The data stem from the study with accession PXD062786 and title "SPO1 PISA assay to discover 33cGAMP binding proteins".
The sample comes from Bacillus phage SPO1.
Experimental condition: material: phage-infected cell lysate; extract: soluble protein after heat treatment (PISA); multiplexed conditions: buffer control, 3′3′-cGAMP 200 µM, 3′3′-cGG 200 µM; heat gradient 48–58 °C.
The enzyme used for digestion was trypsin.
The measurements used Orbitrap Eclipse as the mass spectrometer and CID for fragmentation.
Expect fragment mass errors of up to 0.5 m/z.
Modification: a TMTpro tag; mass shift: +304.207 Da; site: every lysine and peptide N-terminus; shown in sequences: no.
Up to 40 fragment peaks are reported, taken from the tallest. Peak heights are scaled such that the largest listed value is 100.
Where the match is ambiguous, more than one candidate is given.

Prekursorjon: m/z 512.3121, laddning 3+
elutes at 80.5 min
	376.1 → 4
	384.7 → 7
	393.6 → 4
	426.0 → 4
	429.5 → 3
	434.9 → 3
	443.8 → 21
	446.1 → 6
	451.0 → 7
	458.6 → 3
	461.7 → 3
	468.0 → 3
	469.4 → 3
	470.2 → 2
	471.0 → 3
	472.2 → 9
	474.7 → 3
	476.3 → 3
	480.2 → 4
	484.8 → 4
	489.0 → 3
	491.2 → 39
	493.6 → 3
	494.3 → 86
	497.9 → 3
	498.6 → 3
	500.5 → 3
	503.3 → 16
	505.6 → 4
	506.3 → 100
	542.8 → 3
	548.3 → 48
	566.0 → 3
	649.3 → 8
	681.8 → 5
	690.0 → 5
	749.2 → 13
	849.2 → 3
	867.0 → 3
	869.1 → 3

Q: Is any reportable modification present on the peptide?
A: Modifications to report: none.

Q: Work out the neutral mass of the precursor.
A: It is 1533.914 Da, since (m/z − 1.00728) × 3 gives that value.

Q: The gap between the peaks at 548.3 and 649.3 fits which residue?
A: Between the peaks lies a gap of 101.0, matching threonine (T), for which the residue mass is 101.0.

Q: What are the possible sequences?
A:
1) TFPVHTPK | 85%

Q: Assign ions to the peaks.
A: 393.6 -> y4++ | 443.8 -> b5++ | 494.3 -> b6++ | 506.3 -> parent-H2O+++ | 542.8 -> b7++ | 548.3 -> y2+ | 649.3 -> y3+ | 749.2 -> b4+

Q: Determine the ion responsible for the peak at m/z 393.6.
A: The ion y4++ accounts for m/z 393.6: the last 4 residues (HTPK), charge 2+.

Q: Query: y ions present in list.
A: y2, y3 and y4.